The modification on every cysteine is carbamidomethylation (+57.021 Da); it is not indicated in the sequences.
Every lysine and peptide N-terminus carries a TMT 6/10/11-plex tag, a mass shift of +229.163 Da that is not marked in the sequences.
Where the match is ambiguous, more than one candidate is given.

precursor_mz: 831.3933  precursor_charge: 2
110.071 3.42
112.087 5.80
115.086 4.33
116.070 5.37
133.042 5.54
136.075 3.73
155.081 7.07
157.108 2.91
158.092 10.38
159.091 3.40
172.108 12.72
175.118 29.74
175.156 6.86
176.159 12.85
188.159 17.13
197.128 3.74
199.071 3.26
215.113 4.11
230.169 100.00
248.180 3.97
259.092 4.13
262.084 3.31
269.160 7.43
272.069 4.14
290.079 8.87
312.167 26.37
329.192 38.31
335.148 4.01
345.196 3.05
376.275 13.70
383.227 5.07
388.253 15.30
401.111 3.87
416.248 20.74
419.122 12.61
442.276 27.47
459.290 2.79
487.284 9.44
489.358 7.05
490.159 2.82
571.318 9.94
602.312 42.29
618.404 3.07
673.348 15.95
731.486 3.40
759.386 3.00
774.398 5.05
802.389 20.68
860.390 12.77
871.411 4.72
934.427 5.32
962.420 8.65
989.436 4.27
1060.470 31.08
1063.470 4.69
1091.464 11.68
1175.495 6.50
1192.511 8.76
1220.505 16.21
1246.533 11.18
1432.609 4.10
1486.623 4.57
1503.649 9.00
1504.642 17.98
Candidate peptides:
1) WADAECEEIPGR [99%]
Modified residues: only the fixed ones | Chemical formula: C68[13C]4H109N18[15N]O24S | Precursor mass error: +0.1 ppm | Explained intensity: 77% | Bond coverage: 10 of 11 | Source protein: Tumor necrosis factor receptor superfamily member 16 (NGFR, P08138) | Location: 183-194 | Species: Homo sapiens | Precursor neutral mass: 1660.772 Da
Peak labels: 112.09 imm. R-NH3 | 133.04 imm. C(cam) | 155.08 int(PG) | 157.11 y1-H2O+ | 158.09 y1-NH3+ | 159.09 imm. W | 175.12 y1+ | 215.11 y2-NH3+ | 230.17 cleaved tag | 259.09 int(EE) | 262.08 int(EC-CO) | 272.07 int(EC-H2O) | 290.08 int(EC) | 312.17 y3-NH3+ | 329.19 y3+ | 388.25 a1+ | 401.11 int(ECE-H2O) | 416.25 b1+ | 419.12 int(ECE) | 442.28 y4+ | 459.29 a2+ | 487.28 b2+ | 490.16 int(AECE) | 571.32 y5+ | 602.31 b3+ | 673.35 b4+ | 774.40 a5+ | 802.39 b5+ | 860.39 y7+ | 934.43 a6+ | 962.42 b6+ | 989.44 y8+ | 1060.47 y9+ | 1063.47 a7+ | 1091.46 b7+ | 1175.50 y10+ | 1192.51 a8+ | 1220.51 b8+ | 1246.53 y11+

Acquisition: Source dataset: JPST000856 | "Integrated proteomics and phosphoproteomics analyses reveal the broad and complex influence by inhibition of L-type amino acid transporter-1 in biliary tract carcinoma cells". Taxonomy: Homo sapiens. Protein digestion was performed with trypsin. Data acquired on Q Exactive.